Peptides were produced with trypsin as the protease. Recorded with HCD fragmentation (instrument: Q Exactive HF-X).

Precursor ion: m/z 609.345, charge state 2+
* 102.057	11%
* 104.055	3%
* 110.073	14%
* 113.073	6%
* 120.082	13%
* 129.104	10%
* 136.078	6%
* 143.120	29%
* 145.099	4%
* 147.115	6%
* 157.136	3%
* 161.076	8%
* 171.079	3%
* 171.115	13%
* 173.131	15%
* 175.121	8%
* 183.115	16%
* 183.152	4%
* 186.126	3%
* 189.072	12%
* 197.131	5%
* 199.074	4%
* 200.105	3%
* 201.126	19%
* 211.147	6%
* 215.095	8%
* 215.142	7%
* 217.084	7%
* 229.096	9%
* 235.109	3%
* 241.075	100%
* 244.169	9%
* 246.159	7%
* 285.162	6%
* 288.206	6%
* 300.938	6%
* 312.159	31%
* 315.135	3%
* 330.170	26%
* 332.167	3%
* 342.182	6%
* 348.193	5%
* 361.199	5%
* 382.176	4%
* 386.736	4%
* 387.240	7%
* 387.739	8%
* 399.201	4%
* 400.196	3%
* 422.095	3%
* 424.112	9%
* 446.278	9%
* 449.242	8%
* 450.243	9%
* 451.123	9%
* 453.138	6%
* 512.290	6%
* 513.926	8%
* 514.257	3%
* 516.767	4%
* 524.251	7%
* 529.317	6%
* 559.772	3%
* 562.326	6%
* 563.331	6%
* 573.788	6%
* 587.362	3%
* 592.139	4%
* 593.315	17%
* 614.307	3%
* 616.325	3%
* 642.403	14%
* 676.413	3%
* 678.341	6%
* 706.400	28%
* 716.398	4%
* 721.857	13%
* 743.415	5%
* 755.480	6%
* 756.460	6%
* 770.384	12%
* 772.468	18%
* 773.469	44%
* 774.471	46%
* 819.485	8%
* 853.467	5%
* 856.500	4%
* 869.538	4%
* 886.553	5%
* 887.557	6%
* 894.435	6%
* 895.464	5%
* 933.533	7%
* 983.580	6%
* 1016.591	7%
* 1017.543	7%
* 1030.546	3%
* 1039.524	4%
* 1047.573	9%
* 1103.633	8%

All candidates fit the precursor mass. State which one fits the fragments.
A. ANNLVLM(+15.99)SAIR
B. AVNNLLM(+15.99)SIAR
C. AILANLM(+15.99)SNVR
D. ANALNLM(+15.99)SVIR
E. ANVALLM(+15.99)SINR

Best fit: B
Matched b and y ion counts: 6 for A, 11 for B, 2 for C, 2 for D and 2 for E.

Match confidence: confident
Ion assignments: 175.121 = y1, 246.159 = y2, 446.278 = y4, 593.315 = y5, 706.400 = y6, 819.485 = y7, 933.533 = y8, 1047.573 = y9, 171.115 = b2, 285.162 = b3, 399.201 = b4, 512.290 = b5, 529.317 = y5-64, 642.403 = y6-64, 983.580 = y9-64, 1030.546 = y9-17, 382.176 = b4-17, 143.120 = a2, 104.055 = M immonium
Probable co-eluting peptide: LSELPLLTNSK/2 at m/z 607.86, with 147.115 = y1, 201.126 = b2, 330.170 = b3, 348.193 = y3, 449.242 = y4, 562.326 = y5, 772.468 = y7